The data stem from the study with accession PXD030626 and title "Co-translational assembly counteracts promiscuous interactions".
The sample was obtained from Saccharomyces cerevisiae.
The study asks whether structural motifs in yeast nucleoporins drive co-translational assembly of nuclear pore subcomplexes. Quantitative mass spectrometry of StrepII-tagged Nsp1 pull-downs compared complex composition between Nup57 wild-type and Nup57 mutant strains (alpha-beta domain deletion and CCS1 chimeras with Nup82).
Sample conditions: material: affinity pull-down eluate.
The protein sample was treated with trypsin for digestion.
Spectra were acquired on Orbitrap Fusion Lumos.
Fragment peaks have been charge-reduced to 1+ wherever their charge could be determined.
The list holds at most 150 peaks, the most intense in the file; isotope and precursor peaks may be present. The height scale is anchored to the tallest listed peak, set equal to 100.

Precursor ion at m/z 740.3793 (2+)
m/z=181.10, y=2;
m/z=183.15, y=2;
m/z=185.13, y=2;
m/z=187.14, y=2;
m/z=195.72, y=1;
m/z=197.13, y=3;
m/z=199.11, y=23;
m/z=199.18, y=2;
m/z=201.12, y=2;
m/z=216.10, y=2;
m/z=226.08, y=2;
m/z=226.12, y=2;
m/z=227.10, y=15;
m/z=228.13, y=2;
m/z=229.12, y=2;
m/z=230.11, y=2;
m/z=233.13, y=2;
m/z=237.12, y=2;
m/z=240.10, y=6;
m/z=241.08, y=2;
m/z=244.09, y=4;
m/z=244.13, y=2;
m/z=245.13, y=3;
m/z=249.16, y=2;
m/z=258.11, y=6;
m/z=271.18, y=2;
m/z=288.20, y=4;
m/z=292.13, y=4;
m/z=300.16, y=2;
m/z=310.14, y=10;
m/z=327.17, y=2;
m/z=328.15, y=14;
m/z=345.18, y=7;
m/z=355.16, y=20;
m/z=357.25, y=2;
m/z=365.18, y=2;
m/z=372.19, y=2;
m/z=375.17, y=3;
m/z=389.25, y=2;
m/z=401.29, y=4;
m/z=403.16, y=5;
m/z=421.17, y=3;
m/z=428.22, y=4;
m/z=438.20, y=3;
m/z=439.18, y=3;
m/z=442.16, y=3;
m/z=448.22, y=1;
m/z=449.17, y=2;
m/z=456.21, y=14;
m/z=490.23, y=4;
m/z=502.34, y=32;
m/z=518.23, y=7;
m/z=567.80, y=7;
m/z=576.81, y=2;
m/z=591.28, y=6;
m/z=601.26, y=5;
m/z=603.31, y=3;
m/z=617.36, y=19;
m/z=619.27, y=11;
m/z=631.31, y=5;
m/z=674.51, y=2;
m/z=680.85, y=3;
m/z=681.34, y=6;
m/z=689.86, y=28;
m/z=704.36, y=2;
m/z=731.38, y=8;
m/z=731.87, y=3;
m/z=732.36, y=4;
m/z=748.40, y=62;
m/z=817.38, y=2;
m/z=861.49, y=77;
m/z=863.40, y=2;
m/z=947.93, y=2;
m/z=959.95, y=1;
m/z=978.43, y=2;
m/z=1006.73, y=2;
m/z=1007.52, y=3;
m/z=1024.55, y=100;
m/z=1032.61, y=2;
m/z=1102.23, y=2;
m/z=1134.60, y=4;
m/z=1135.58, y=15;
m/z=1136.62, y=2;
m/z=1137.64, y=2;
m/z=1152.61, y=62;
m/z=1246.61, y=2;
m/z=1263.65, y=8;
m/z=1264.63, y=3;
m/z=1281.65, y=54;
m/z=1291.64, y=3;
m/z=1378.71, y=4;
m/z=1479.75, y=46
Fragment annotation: 181.10 = b(2)-H2O+, 199.11 = b(2)+, 227.10 = int(PE), 230.11 = int(EQ-CO), 240.10 = int(EQ-H2O), 258.11 = int(EQ), 271.18 = y(2)-NH3+, 288.20 = y(2)+, 292.13 = int(QY), 300.16 = a(3)+, 310.14 = b(3)-H2O+, 328.15 = b(3)+, 355.16 = int(PEQ), 401.29 = y(3)+, 403.16 = int(EQY-H2O), 421.17 = int(EQY), 428.22 = a(4)+, 438.20 = b(4)-H2O+, 439.18 = b(4)-NH3+, 456.21 = b(4)+, 502.34 = y(4)+, 518.23 = int(PEQY), 567.80 = y(9)-H2O++, 576.81 = y(9)++, 591.28 = a(5)+, 601.26 = b(5)-H2O+, 617.36 = y(5)+, 619.27 = b(5)+, 631.31 = int(PEQYI), 680.85 = y(11)-H2O++, 681.34 = y(11)-NH3++, 689.86 = y(11)++, 704.36 = a(6)+, 731.38 = precursor-H2O++, 732.36 = b(6)+, 748.40 = y(6)+, 861.49 = y(7)+, 863.40 = b(7)+, 978.43 = b(8)+, 1007.52 = y(8)-NH3+, 1024.55 = y(8)+, 1134.60 = y(9)-H2O+, 1135.58 = y(9)-NH3+, 1152.61 = y(9)+, 1263.65 = y(10)-H2O+, 1264.63 = y(10)-NH3+, 1281.65 = y(10)+, 1378.71 = y(11)+, 1479.75 = precursor+
Top hit: TPEQYIMDTLLR, 99%
PTMs: none
Molecular formula: C65H106N16O21S
Calculated mass: 1478.7439 Da
Precursor mass error: +0.1 ppm
Bonds covered: 10 of 11
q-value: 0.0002